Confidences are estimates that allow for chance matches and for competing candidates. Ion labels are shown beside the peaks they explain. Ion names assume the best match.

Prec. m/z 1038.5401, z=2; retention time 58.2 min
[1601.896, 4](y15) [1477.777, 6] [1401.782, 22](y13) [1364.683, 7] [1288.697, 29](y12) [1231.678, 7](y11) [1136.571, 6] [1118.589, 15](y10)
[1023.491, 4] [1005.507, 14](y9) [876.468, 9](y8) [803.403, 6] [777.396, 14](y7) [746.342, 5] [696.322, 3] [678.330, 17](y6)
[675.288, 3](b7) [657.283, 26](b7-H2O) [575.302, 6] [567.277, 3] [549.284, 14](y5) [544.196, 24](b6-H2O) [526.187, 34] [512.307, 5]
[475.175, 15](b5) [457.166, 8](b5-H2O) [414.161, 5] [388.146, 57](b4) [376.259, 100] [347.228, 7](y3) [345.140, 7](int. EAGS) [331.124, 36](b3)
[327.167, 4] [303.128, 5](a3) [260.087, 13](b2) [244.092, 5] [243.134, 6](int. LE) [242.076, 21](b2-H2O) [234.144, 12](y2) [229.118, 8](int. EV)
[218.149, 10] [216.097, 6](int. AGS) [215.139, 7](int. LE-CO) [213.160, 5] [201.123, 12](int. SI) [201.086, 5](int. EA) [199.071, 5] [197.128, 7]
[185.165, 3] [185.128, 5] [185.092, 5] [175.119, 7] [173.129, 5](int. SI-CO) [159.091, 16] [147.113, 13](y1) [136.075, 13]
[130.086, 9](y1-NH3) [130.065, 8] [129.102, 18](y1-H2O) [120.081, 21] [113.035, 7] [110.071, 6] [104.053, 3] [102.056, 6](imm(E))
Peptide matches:
1. (+43.01)-SEAGSSIIGLLEVVESDLSK, 90%
PTMs: carbamylation on the N-terminus | Error: +1.1 ppm | Cleavages seen: 16 of 19 | Source protein: Biogenesis of lysosome-related organelles complex 1 subunit 5 (PCOR1329_LOCUS70224, A0ABN9WSH9) | Location: 28-47 | Precursor neutral mass: 2075.066 Da | Order taken from the database: S1-E2, S6-I7, S16-D17

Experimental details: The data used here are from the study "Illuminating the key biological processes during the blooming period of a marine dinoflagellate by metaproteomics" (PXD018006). Sampled organism(s): Prorocentrum donghaiense. Proteins were proteolysed with trypsin. Run on Q Exactive HF, fragmented with HCD.